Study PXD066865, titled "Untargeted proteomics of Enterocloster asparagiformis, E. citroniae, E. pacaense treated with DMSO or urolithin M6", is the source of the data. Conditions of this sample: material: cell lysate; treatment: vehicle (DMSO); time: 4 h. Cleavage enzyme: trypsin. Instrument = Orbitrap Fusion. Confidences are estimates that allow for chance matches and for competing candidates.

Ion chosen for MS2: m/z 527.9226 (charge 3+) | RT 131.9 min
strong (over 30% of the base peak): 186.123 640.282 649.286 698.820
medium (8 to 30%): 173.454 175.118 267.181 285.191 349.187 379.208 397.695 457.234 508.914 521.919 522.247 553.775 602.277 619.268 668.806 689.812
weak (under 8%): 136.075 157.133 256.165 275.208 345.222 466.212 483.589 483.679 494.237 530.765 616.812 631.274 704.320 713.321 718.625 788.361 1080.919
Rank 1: not identified